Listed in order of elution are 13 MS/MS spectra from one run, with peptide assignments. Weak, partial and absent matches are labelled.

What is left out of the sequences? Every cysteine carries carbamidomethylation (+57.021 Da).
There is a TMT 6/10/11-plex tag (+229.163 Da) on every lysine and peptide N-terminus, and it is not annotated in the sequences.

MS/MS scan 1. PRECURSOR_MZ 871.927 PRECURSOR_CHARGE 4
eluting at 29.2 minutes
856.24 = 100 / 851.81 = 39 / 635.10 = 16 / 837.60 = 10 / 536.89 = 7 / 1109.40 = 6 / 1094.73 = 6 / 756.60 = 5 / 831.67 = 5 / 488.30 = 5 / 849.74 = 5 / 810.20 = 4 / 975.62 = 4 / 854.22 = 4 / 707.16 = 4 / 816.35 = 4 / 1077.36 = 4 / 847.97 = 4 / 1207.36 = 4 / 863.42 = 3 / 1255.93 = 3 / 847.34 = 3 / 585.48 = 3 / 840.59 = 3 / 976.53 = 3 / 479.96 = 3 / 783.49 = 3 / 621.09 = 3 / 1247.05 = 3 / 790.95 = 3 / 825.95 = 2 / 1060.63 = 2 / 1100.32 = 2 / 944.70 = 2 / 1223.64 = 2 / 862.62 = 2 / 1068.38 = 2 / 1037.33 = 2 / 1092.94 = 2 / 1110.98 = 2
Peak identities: none made
Proposed peptide: none found

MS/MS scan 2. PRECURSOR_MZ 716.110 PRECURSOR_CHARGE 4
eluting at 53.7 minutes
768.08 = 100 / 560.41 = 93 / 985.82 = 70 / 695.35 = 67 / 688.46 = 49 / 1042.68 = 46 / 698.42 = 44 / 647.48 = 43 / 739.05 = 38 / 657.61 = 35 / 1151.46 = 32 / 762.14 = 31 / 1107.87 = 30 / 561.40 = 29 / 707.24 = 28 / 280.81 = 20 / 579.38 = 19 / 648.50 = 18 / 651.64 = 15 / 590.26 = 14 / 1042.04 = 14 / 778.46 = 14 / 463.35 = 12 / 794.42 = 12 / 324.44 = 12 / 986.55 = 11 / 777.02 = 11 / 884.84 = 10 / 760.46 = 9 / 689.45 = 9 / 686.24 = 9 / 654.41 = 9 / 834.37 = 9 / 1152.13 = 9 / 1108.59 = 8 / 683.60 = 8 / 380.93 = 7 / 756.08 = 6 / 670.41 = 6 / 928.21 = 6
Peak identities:
463.35 → y_2
560.41 → y_3
280.81 → y_3++
647.48 → y_4
324.44 → y_4++
778.46 → y_5
834.37 → b_13++
884.84 → b_14++
928.21 → b_15++
985.82 → b_16++
1042.04 → b_17++
1107.87 → b_18++
1151.46 → b_19++
380.93 → y_5-H2O++
760.46 → y_5-H2O or a_5
561.40 → y_3 isotope
Proposed peptide: STQIENQHQGAQDTSDLMSPSK with an M+1 precursor
P(correct): 70%
Also possible: STQIEN(deam)QHQGAQDTSDLMSPSK (prob. 10%)
The 1 Da shift has two readings: isotope or deamidation.

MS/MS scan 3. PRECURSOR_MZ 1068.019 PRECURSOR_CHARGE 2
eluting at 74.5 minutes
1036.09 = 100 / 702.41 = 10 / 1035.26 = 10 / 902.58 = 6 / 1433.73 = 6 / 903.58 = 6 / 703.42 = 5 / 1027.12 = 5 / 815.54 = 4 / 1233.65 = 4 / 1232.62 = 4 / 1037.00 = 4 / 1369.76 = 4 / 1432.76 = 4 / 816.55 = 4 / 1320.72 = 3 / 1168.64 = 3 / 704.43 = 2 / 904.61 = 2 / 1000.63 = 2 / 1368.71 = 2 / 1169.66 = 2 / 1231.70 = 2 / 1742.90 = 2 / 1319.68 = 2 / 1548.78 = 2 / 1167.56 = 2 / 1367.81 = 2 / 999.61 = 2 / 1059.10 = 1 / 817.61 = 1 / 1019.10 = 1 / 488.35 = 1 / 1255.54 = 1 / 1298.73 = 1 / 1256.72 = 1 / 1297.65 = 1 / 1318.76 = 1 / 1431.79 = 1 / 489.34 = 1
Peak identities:
1231.70 → y_11
488.35 → b_2
702.41 → b_4
815.54 → b_5
902.58 → b_6
999.61 → b_7
703.42 → b_4 isotope
Proposed peptide: EEVDLSPAPESEVEAM(ox)R with an M+2 precursor
P(correct): 85%
Also possible: none in contention

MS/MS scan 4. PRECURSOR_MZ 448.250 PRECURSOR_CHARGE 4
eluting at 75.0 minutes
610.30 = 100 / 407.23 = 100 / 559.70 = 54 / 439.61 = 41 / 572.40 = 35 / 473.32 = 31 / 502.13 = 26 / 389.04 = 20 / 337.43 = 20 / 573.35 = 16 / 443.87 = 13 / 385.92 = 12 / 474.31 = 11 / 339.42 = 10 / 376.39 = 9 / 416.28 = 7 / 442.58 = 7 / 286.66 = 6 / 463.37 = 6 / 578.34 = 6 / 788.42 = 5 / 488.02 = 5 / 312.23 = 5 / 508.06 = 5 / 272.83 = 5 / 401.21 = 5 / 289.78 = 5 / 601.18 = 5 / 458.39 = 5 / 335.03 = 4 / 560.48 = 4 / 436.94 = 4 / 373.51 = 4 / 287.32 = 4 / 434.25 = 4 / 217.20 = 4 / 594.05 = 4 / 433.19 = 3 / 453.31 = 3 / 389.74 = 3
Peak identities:
312.23 → y_2
578.34 → y_4
289.78 → y_4++
339.42 → y_5++
389.04 → y_6++
502.13 → y_8++
559.70 → y_9++
610.30 → y_10++
407.23 → y_10+++
416.28 → b_2
473.32 → b_3
572.40 → b_4
337.43 → b_5++
788.42 → b_6
443.87 → p-H2O++++
474.31 → b_3 isotope
573.35 → b_4 isotope
Proposed peptide: AN(deam)GVTDLLVVHEHR
P(correct): 95%
Also possible: none in contention

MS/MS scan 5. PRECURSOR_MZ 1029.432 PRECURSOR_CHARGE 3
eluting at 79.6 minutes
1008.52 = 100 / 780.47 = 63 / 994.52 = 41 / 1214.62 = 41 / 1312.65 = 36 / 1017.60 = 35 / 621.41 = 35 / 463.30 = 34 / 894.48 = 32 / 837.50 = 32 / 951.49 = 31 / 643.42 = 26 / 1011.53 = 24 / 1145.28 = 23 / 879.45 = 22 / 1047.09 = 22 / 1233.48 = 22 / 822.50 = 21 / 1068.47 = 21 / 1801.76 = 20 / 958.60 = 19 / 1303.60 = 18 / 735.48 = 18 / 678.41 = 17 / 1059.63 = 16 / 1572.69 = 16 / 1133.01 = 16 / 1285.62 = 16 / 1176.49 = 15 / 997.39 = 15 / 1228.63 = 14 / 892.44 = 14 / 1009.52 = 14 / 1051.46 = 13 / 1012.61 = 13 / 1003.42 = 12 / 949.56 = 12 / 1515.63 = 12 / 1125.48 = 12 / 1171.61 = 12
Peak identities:
463.30 → y_5
780.47 → y_8
837.50 → y_9
894.48 → y_10
951.49 → y_11
1008.52 → y_12
1171.61 → y_13
1228.63 → y_14
1285.62 → y_15
643.42 → y_15++
1047.09 → y_23++
1133.01 → y_25++
1176.49 → y_26++
1233.48 → y_28++
621.41 → b_5
678.41 → b_6
735.48 → b_7
822.50 → b_8
879.45 → b_9
994.52 → b_10
1051.46 → b_11
1214.62 → b_12
1515.63 → b_15
1572.69 → b_16
1801.76 → b_18
958.60 → b_20++
1068.47 → b_22++
1125.48 → b_24++
1312.65 → b_28++
892.44 → b_18-H2O++
949.56 → b_20-H2O++
1059.63 → b_22-H2O++
1145.28 → b_25-H2O++
1303.60 → b_28-H2O++
1009.52 → y_12 isotope
Proposed peptide: GGGGYGGSGDGYN(-nh3)GFGNDGGYGGGGPGYSGGSR
P(correct): 60%
Also possible: GGGGYGGSGDGYNGFGN(-nh3)DGGYGGGGPGYSGGSR (prob. 10%)
Localization is not certain.

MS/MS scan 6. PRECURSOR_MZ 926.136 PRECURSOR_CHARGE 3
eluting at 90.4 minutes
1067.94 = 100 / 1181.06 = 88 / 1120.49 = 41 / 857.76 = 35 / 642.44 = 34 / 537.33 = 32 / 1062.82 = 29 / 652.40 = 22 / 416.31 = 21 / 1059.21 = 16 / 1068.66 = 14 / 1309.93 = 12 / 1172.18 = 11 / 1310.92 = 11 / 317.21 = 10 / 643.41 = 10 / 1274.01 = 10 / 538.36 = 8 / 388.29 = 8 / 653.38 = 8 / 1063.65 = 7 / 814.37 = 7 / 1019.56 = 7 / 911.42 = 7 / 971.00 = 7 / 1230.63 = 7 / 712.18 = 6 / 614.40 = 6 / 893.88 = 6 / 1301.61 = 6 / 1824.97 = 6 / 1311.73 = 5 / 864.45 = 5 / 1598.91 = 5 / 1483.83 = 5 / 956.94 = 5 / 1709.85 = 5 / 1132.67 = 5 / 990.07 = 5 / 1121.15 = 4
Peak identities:
537.33 → y_5
652.40 → y_6
864.45 → y_8
814.37 → y_15++
857.76 → y_16++
971.00 → y_18++
1019.56 → y_19++
1067.94 → y_20++
1181.06 → y_22++
317.21 → b_1
416.31 → b_2
642.44 → b_4
956.94 → b_16++
1120.49 → b_19++
1301.61 → b_23++
1059.21 → y_20-H2O++
1172.18 → y_22-H2O++
388.29 → a_2
614.40 → a_4
1062.82 → b_8 or b_18++
538.36 → y_5 isotope
643.41 → b_4 isotope
653.38 → y_6 isotope
Proposed peptide: SVPEPPPESPGQPN(deam)LRPDDSAFGR
P(correct): 65%
Also possible: SVPEPPPESPGQ(deam)PNLRPDDSAFGR (prob. 25%)

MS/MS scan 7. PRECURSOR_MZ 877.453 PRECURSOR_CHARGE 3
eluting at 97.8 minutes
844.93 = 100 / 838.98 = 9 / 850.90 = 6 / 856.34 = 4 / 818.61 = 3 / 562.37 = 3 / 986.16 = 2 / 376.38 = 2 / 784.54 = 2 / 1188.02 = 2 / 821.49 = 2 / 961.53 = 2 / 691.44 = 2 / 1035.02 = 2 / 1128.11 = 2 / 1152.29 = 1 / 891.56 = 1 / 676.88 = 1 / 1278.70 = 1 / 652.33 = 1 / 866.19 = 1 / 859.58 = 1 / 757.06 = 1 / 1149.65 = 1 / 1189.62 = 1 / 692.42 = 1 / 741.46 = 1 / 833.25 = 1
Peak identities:
376.38 → y_1
562.37 → y_3
1149.65 → y_8
1278.70 → y_9
818.61 → y_10++
986.16 → b_13-H3PO4++
844.93 → p-H3PO4+++
Proposed peptide: IEENS(ph)LKEEESIEGEK
P(correct): 90%
Also possible: none in contention

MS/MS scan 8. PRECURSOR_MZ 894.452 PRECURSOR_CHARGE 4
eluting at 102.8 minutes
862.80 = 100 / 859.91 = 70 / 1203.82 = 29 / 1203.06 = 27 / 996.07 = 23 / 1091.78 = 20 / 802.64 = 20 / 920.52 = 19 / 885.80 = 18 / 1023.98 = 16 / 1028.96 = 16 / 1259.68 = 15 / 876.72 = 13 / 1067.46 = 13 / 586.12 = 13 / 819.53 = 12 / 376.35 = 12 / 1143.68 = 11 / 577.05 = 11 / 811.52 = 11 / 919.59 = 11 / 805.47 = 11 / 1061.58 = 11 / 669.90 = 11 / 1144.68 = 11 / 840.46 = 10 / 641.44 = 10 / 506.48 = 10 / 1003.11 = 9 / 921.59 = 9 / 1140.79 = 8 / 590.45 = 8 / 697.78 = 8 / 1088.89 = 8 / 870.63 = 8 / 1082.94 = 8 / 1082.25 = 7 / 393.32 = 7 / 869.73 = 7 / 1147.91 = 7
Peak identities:
376.35 → y_1
590.45 → y_3
819.53 → y_5
920.52 → y_6
586.12 → y_8++
1147.91 → y_18++
1023.98 → y_25+++
393.32 → b_1
506.48 → b_2
641.44 → b_9++
697.78 → b_10++
1003.11 → b_15++
1088.89 → b_17++
1203.06 → b_19++
1259.68 → b_20++
840.46 → b_20+++
996.07 → b_24+++
1028.96 → b_25+++
1067.46 → b_26+++
1082.25 → y_17-H2O++
802.64 → b_19+++ or y_5-NH3
811.52 → b_5-H2O or y_19+++
921.59 → y_6 isotope
Proposed peptide: YLPPQ(deam)TVDHISQEHEGDLDLHTNDVDK
P(correct): 40%
Also possible: YLPPQTVDHISQ(deam)EHEGDLDLHTNDVDK (prob. 40%); YLPPQTVDHISQEHEGDLDLHTNDVDK with an M+1 precursor (prob. 5%)
The 1 Da shift has two readings: isotope or deamidation.

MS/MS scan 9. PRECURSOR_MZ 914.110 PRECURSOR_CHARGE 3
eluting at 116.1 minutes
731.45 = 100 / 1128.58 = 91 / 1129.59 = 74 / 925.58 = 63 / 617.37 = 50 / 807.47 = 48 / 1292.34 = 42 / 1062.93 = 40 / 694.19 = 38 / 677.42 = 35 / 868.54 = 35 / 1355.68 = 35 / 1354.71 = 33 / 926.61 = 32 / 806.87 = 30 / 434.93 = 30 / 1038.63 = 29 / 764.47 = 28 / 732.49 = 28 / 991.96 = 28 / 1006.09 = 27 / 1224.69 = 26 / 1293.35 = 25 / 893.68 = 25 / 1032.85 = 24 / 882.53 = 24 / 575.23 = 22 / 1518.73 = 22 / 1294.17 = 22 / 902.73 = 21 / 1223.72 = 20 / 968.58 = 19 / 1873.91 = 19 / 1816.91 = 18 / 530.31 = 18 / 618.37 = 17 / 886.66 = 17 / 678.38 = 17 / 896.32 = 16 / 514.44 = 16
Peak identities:
530.31 → y_3
617.37 → y_4
731.45 → y_5
868.54 → y_6
434.93 → y_6++
925.58 → y_7
1038.63 → y_8
1223.72 → y_10
694.19 → y_11++
806.87 → y_13++
1032.85 → y_17++
514.44 → b_3
677.42 → b_4
764.47 → b_5
968.58 → b_7
1128.58 → b_8
1354.71 → b_10
1062.93 → b_17++
618.37 → y_4 isotope
678.38 → b_4 isotope
732.49 → y_5 isotope
926.61 → y_7 isotope
1129.59 → b_8 isotope
1355.68 → b_10 isotope
Proposed peptide: GNLYSFGCPEYGQLGHNSD(-h2o)GK
P(correct): 75%
Also possible: GNLYSFGCPEYGQLGHNS(-h2o)DGK (prob. 15%)
Localization is not certain.

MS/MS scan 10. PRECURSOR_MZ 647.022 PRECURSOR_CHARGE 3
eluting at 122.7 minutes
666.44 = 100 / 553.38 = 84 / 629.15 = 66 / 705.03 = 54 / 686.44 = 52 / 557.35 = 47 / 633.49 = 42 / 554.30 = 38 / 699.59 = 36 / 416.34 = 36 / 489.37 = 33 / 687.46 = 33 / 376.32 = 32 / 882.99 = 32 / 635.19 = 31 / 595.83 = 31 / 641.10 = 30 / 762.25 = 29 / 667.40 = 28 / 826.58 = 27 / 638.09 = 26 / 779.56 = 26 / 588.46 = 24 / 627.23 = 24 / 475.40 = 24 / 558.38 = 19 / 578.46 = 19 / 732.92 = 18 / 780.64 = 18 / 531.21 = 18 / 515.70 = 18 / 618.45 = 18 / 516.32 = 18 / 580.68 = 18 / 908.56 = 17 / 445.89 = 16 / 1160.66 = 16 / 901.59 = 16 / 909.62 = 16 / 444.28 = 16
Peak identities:
416.34 → y_3
553.38 → y_4
666.44 → y_5
779.56 → y_6
908.56 → y_7
627.23 → y_10++
444.28 → b_2
557.35 → b_3
686.44 → b_4
901.59 → b_6
515.70 → b_7++
580.68 → b_8++
762.25 → b_11++
445.89 → y_7-H2O++
641.10 → p-H2O+++
554.30 → y_4 isotope
558.38 → b_3 isotope
667.40 → y_5 isotope
Proposed peptide: DVIESQEELIHQLR with an M+1 precursor
P(correct): 75%
Also possible: DVIESQ(deam)EELIHQLR (prob. 20%)
The 1 Da shift has two readings: isotope or deamidation.

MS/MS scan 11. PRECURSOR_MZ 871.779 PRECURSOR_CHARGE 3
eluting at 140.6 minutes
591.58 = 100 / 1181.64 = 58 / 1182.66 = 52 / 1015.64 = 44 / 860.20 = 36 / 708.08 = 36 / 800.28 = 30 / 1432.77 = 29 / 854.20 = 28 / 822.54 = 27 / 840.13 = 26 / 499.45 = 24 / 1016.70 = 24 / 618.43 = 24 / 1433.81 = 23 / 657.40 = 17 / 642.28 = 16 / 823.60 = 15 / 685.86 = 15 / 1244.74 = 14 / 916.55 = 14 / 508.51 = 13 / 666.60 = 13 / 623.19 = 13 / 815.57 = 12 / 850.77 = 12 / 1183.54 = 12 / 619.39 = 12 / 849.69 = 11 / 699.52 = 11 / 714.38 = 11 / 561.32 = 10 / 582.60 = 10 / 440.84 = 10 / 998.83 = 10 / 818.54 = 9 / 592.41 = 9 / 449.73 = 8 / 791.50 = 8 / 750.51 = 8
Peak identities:
561.32 → y_3
618.43 → y_4
822.54 → y_6
1181.64 → y_9
591.58 → y_9++
800.28 → y_13++
849.69 → y_14++
714.38 → b_6
815.57 → b_7
916.55 → b_8
1015.64 → b_9
508.51 → b_9++
1244.74 → b_11
623.19 → b_11++
666.60 → b_12++
1432.77 → b_13
998.83 → b_18++
657.40 → b_12-H2O++
708.08 → b_13-H2O++
619.39 → y_4 isotope
823.60 → y_6 isotope
1016.70 → b_9 isotope
1182.66 → y_9 isotope
1433.81 → b_13 isotope
Proposed peptide: IGGDAATTVNN(deam)STPDFGFGGQK
P(correct): 55%
Also possible: IGGDAATTVN(deam)NSTPDFGFGGQK (prob. 30%)
Localization is not certain.

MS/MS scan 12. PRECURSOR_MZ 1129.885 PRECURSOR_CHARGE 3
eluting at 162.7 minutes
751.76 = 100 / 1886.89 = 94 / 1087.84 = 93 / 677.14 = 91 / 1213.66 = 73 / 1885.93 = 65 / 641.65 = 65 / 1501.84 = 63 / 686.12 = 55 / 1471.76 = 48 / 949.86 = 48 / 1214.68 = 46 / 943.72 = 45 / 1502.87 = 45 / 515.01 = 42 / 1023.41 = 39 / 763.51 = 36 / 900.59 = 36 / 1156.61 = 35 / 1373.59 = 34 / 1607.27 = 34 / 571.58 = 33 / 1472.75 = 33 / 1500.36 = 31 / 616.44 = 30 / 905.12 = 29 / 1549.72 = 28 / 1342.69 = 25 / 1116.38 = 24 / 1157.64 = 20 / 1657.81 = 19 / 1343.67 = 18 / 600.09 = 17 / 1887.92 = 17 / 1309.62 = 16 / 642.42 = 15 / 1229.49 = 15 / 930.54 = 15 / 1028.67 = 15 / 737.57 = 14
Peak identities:
642.42 → y_6
930.54 → y_8
1156.61 → y_10
1213.66 → y_11
1342.69 → y_12
1471.76 → y_13
1657.81 → y_15
1885.93 → y_17
943.72 → y_17++
616.44 → b_4
763.51 → b_5
900.59 → b_6
1028.67 → b_7
515.01 → b_7++
571.58 → b_8++
600.09 → b_9++
686.12 → b_11++
1501.84 → b_12
751.76 → b_12++
1023.41 → b_17++
1087.84 → b_18++
1116.38 → b_19++
1229.49 → b_21++
1309.62 → b_22++
1373.59 → b_23++
1549.72 → b_27++
1607.27 → b_28++
1157.64 → y_10 isotope
1214.68 → y_11 isotope
1343.67 → y_12 isotope
1472.75 → y_13 isotope
1502.87 → b_12 isotope
1886.89 → y_17 isotope
Proposed peptide: TSVVFHQLGTAMPMSVEEGPECQGPVVDR with an M+1 precursor
P(correct): 55%
Also possible: TSVVFHQ(deam)LGTAMPMSVEEGPECQGPVVDR (prob. 45%)
The 1 Da shift has two readings: isotope or deamidation.

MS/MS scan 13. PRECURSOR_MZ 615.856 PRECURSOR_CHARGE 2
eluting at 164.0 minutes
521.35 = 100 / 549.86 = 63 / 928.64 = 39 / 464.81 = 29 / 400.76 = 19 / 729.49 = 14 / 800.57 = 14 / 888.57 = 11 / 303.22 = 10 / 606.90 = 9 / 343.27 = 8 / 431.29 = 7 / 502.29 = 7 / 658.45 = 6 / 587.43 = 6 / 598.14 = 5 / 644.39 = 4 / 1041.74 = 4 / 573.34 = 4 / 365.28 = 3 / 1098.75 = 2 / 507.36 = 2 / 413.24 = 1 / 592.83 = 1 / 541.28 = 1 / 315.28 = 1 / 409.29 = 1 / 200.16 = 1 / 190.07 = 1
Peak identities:
190.07 → y_2
303.22 → y_3
431.29 → y_4
502.29 → y_5
573.34 → y_6
644.39 → y_7
888.57 → y_9
343.27 → b_1
587.43 → b_3
658.45 → b_4
729.49 → b_5
800.57 → b_6
928.64 → b_7
1041.74 → b_8
1098.75 → b_9
413.24 → y_4-H2O
315.28 → a_1
606.90 → p-H2O++
Proposed peptide: LPFAAAQIGN
P(correct): 99%
Also possible: none in contention

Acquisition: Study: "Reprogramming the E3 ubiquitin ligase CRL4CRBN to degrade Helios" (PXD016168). Species of origin: Homo sapiens. Sample details: run type: fraction series; strain: Jurkat; material: cells; health: T-cell acute lymphoblastic leukemia cell line; time: 4 hours; tmt channels: vehicle (DMSO) x3, ALV1 1 µM, ALV2 1 µM; fraction: 13. The protease used was trypsin. Instrument: Orbitrap Fusion Lumos; fragmentation: CID. Fragment m/z values are accurate only to about 0.5.